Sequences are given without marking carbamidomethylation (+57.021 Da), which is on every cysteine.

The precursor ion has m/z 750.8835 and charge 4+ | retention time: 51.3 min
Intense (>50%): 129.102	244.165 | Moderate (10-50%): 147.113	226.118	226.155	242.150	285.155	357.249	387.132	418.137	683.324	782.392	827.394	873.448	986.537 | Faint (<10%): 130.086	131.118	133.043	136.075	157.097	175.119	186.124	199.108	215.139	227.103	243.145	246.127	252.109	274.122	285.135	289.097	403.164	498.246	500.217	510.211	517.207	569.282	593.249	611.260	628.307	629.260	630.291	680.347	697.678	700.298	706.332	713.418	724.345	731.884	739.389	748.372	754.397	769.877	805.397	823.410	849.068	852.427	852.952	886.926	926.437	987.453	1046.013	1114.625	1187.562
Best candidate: (+43.01)-LQFHNVKPECLEAYNKICQEVLPK
Confidence: 0.99
Alternatives: none close
PTMs: carbamylation on the N-terminus
Chemical formula: C133H210N36O39S2
Precursor mass error: +1.7 ppm
Intensity explained: 76%
Taxon: Homo sapiens
Observed mass: 2999.505 Da
Annotated peaks: 147.113 is y_1, 244.165 is y_2, 357.249 is y_3, 713.418 is y_6, 873.448 is y_7, 986.537 is y_8, 1114.625 is y_9, 731.884 is y_12++, 852.952 is y_14++, 1046.013 is y_17++, 697.678 is y_17+++, 157.097 is b_1, 285.155 is b_2, 569.282 is b_4, 683.324 is b_5, 782.392 is b_6, 769.877 is b_12++, 805.397 is b_13++, 886.926 is b_14++, 849.068 is b_20+++, 130.086 is y_1-NH3, 226.155 is y_2-H2O, 129.102 is a_1, 754.397 is a_6, 199.108 is PE-CO internal, 227.103 is PE internal, 243.145 is NK internal, 246.127 is CL-CO internal, 252.109 is HN internal, 274.122 is CL internal, 285.135 is FH internal, 289.097 is CQ internal, 387.132 is PEC internal, 403.164 is ECL internal, 418.137 is CQE internal, 498.246 is FHNV internal, 500.217 is PECL internal, 517.207 is CQEV internal, 629.260 is PECLE internal, 700.298 is PECLEA internal, 133.043 is imm. C(cam), 136.075 is imm. Y

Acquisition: Taxon: Homo sapiens. Conditions of this sample: clinical group: histologically normal; time: fetal; material: testis; extract: basic reversed-phase peptide fractionation; method: basic reversed-phase fractionation, LTQ Orbitrap Elite; fraction: 23. The protease used was trypsin. Fragmentation was carried out by HCD.